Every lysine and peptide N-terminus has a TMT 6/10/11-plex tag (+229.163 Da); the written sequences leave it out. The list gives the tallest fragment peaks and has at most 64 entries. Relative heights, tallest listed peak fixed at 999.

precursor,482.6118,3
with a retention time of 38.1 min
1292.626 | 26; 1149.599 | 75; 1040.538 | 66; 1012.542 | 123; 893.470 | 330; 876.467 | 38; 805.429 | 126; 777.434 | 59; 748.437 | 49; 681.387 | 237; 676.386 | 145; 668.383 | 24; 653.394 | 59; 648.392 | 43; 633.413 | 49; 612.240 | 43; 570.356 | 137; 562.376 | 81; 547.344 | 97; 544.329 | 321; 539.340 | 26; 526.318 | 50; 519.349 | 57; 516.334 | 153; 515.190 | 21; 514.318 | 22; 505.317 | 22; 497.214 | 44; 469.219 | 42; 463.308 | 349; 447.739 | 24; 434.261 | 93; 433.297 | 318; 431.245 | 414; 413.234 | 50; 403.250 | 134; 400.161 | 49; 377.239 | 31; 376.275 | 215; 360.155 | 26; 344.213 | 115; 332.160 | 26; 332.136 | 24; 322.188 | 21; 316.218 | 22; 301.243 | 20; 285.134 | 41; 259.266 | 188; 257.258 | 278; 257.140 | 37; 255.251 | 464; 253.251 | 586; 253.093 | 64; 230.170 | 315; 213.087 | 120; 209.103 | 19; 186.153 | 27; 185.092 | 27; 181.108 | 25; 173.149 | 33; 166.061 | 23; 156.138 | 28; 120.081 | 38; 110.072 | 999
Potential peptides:
  FGLEEAHGK, probability 99%
PTMs: only the fixed ones
Monoisotopic mass: 1444.8080 Da
Precursor mass error: +3.8 ppm
Backbone bonds with an ion: 8 of 8
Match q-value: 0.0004
From protein: Nudix hydrolase 3 (KIW84_040839, A0A9D4X8K8)
Order not fixed by the main ion series: none
Ions assigned:
110.072  immonium H
433.297  y2
230.170  whole tag
376.275  y1
676.386  b4
570.356  y3
805.429  b5
547.344  b3
434.261  b2
777.434  a5
519.349  a3
648.392  a4
120.081  immonium F
876.467  b6
377.239  b1
Likely also present: NSIHPDFHDAVSK, 4+, precursor 482.01. Ions: b2 431.245, y2 463.308, b3 544.329, y3 562.376, y4 633.413, b4 681.387, y5 748.437, b6 893.470, b7 1040.538, b9 1292.626

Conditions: Sample species: Lathyrus oleraceus subsp. oleraceus. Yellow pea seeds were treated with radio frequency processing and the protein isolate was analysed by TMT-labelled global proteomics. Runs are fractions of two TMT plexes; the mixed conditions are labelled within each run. The sample: material: seed protein isolate. The protease used was trypsin. MS instrument: Q Exactive.